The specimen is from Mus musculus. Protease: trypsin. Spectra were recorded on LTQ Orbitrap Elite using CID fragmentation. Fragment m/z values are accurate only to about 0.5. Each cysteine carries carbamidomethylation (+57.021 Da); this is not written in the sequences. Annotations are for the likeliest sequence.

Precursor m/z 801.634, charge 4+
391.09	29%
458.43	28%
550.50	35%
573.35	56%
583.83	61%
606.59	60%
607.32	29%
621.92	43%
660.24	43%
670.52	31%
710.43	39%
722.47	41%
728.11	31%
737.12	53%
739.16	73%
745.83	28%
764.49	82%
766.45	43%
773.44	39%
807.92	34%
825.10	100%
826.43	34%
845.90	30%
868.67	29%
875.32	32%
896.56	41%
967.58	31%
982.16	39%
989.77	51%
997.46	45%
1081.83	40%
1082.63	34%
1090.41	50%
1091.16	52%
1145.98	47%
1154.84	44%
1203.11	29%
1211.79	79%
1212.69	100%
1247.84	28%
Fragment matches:
- 458.43: y4
- 573.35: y5
- 710.43: y6
- 391.09: y7++
- 967.58: y9
- 825.10: y15++
- 550.50: y15+++
- 621.92: y17+++
- 989.77: y18++
- 660.24: y18+++
- 1090.41: y20++
- 807.92: y22+++
- 982.16: y27+++
- 1247.84: b23++
- 766.45: b7-NH3
- 1203.11: b22-H2O++
- 670.52: b6 or y12++
- 896.56: b8 or y8
- 1154.84: y21++ or b21++
Proposed sequence: LFGHSQLLQSDDDVGDHQPFAN[+0.9840]AHDVLAR (85%) / LFGHSQLLQSDDDVGDHQ[+0.9840]PFANAHDVLAR (10%)
Positional isomers that this scan does not fully resolve.
Modifications: deamidation on N22; Calculated monoisotopic mass: 3202.5068 Da; Matched intensity: 44%; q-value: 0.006; Organism: Mus musculus; Order not fixed by the main ion series: L1-F2, G3-L7, L8-Q9, S10-D11, D13-V14, G15-F20, A21-N22, V26-R29